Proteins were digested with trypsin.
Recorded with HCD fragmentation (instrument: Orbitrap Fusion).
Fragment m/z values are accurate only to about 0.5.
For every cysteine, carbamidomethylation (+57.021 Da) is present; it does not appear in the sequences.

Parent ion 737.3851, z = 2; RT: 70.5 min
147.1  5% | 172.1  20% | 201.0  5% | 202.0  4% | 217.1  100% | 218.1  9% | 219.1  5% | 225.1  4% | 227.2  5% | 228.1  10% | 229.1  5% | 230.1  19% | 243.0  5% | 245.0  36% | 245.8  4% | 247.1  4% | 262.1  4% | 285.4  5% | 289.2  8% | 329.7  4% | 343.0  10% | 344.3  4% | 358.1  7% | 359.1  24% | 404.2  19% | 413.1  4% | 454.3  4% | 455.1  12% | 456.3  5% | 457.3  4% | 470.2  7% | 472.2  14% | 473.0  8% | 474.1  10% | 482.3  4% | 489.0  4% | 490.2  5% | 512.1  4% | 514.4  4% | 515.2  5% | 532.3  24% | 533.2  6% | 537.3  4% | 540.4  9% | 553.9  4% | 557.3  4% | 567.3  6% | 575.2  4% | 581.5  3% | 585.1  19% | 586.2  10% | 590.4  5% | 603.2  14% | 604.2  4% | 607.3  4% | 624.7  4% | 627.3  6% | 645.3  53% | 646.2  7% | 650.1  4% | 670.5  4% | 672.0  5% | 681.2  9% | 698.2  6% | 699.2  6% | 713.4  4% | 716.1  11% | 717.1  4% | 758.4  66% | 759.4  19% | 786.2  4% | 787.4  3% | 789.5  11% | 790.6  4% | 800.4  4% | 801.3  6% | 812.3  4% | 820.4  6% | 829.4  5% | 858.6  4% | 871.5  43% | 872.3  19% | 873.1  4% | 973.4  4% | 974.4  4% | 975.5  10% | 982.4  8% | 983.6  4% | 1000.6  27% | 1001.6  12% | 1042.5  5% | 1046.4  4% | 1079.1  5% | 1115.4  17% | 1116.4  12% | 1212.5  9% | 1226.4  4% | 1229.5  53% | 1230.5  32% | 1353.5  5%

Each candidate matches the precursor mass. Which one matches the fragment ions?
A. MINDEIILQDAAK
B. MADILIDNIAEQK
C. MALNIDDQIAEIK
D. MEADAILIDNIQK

MINDEIILQDAAK, listed as A.

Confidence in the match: 0.99
Annotated peaks:
m/z 147.1: y1
m/z 201.0: y2-NH3
m/z 217.1: a2
m/z 218.1: y2
m/z 227.2: b2-H2O
m/z 245.0: b2
m/z 289.2: y3
m/z 359.1: b3
m/z 404.2: y4
m/z 474.1: b4
m/z 515.2: y5-NH3
m/z 532.3: y5
m/z 533.2: y5 isotope
m/z 575.2: a5
m/z 585.1: b5-H2O
m/z 603.2: b5
m/z 604.2: b5 isotope
m/z 627.3: y6-H2O
m/z 645.3: y6
m/z 646.2: y6 isotope
m/z 698.2: b6-H2O
m/z 699.2: b6-NH3
m/z 758.4: y7
m/z 759.4: y7 isotope
m/z 801.3: a7
m/z 812.3: b7-NH3
m/z 829.4: b7
m/z 871.5: y8
m/z 872.3: y8 isotope
m/z 982.4: y9-H2O
m/z 983.6: y9-H2O isotope
m/z 1000.6: y9
m/z 1001.6: y9 isotope
m/z 1042.5: a9
m/z 1115.4: y10
m/z 1116.4: y10 isotope
m/z 1212.5: y11-NH3
m/z 1229.5: y11
m/z 1230.5: y11 isotope